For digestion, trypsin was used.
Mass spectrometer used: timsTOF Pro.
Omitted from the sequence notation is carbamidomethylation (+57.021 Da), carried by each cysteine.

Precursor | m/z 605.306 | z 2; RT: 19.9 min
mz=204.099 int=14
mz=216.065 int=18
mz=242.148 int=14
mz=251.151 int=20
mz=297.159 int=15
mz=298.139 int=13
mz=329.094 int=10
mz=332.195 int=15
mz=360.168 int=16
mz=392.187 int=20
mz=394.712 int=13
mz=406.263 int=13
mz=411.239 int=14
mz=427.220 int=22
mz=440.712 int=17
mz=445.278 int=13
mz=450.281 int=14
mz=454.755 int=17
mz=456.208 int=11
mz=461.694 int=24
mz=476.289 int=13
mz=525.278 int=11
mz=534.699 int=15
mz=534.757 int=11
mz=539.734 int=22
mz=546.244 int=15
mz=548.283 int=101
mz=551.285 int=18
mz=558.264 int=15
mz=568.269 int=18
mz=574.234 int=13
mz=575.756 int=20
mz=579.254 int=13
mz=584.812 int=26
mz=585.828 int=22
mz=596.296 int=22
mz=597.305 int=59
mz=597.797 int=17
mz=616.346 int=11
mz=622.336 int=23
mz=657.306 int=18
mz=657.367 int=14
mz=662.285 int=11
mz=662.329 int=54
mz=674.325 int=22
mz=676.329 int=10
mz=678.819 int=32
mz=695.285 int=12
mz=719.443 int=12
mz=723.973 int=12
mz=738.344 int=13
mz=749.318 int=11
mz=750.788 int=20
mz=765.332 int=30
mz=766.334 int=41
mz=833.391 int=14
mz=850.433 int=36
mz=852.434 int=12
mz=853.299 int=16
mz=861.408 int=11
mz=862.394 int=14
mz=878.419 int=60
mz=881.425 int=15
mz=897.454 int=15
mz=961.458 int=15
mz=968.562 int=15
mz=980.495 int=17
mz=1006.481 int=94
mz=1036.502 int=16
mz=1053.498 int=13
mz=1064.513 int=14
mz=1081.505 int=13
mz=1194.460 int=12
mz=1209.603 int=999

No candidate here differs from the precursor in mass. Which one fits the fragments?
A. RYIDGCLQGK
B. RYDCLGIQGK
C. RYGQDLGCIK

Best fit: A
Matched b and y ions stand at 8 for A, 6 for B and 1 for C.

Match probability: 99%
Fragment ions:
y3: 332.195
y4: 445.278
y6: 662.329
y9: 1053.498
b4: 548.283
b6: 765.332
b7: 878.419
b8: 1006.481
b7-17: 861.408
parent-18^2+: 596.296
parent: 1209.603